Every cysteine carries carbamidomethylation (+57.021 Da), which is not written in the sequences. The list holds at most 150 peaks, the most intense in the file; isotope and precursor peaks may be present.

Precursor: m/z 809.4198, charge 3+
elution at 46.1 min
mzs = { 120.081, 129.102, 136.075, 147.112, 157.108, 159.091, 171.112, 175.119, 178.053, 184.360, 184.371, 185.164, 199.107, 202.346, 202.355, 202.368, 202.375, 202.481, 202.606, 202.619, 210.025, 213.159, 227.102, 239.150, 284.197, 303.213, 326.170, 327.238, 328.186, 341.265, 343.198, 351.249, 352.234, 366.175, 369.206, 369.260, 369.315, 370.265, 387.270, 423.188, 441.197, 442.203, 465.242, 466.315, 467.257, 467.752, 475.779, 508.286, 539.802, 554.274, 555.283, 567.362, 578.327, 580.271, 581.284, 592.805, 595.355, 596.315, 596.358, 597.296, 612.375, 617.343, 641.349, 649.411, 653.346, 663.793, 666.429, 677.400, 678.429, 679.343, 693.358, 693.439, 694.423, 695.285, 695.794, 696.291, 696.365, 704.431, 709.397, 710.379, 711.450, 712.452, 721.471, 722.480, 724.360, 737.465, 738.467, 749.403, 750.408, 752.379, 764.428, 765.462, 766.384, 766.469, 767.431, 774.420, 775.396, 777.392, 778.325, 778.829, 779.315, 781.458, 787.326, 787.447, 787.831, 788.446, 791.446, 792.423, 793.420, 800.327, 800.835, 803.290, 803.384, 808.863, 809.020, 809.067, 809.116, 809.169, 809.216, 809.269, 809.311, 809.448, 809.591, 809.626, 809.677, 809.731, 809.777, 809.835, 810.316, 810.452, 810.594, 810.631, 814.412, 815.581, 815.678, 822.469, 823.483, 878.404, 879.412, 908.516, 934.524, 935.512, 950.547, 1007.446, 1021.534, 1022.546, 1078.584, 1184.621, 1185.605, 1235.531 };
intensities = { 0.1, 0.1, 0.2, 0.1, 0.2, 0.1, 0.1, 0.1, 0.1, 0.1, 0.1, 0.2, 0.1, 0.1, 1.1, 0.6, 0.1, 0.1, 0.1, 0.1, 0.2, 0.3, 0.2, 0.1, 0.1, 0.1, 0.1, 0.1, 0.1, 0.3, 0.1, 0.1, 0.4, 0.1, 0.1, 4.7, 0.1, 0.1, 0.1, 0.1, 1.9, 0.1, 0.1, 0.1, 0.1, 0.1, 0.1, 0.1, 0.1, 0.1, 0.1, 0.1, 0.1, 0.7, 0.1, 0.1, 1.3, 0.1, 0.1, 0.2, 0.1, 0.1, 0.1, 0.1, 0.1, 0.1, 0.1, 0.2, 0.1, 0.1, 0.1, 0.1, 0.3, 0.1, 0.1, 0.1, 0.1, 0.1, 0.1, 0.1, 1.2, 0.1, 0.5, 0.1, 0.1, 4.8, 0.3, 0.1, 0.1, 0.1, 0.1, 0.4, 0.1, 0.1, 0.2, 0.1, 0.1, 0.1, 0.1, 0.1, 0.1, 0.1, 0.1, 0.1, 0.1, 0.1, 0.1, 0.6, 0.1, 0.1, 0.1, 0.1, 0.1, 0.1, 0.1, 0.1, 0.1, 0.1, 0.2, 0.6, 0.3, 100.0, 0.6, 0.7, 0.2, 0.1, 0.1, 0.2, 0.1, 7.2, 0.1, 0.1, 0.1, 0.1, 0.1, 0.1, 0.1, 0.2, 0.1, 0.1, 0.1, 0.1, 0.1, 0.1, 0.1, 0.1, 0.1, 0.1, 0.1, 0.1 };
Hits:
1) LRN[+0.9840]PDLIQAGYYSFGLANEKR, 80%
Observed mass: 2425.238 Da
Peak labels: 580.271 = b5-NH3; 136.075 = Y immonium; 597.296 = b5; 157.108 = y1-H2O; 787.447 = y7; 710.379 = b6; 120.081 = F immonium; 175.119 = y1; 1021.534 = y9; 934.524 = y8; 303.213 = y2; 1184.621 = y10; 617.343 = y5; 465.242 = b4-NH3; 1022.546 = y9 iso1; 467.257 = b8-H2O^2; 693.358 = b6-NH3; 467.752 = y8^2; 788.446 = y7 iso1; 592.805 = y10^2

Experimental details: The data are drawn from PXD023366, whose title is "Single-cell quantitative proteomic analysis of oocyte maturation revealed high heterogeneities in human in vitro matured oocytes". Species: Homo sapiens. Single oocytes lysed in RapiGest, reduced with DTT, alkylated with iodoacetamide, digested with trypsin, desalted on StageTips; label-free LC-MS/MS on a Q Exactive HF. The sample: material: oocyte (single cell); time: metaphase II; treatment: in vitro maturation. Protease for the digest: trypsin. Recorded with HCD fragmentation (instrument: Q Exactive HF).